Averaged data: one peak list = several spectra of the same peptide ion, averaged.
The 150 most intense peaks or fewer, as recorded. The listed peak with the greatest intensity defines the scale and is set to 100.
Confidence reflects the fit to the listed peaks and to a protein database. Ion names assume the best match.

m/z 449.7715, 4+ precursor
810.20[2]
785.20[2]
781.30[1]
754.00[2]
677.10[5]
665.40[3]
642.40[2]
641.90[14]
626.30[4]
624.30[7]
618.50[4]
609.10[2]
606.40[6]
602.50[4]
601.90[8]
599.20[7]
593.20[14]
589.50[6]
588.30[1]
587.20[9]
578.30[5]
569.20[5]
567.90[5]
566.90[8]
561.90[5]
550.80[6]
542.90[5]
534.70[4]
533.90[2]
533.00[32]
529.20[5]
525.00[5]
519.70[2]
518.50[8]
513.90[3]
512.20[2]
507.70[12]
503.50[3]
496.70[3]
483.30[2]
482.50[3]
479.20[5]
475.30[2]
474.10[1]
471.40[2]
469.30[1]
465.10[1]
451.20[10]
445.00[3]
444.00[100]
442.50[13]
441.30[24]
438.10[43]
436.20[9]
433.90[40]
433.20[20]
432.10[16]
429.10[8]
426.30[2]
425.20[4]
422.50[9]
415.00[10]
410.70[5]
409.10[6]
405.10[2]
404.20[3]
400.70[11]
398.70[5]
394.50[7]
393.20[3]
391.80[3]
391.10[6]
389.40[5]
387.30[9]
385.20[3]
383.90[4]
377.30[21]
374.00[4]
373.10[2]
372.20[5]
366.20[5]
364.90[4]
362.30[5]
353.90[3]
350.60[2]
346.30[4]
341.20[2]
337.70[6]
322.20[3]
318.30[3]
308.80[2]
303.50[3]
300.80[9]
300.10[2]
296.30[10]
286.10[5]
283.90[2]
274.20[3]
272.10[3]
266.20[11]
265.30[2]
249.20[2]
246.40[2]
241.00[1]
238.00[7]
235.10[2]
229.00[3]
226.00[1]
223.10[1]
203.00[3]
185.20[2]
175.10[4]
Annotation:
y(10)^3 377.30
Sequences that fit:
1. LLKLKAQLGPDESKQK, 90%
PTMs: none
Chemical formula: C80H142N22O24
Monoisotopic mass: 1795.0567 Da
Cleavages seen: 1 of 15
Protein: Histidine--tRNA ligase, cytoplasmic (HARS1, P12081)
Protein's organism: Homo sapiens
Stretches of unproven order: L1-A6, Q7-K16

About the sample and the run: Species sampled: Homo sapiens. Precursor fragmentation: CID. MS2 resolution: low (0.5 m/z tolerance).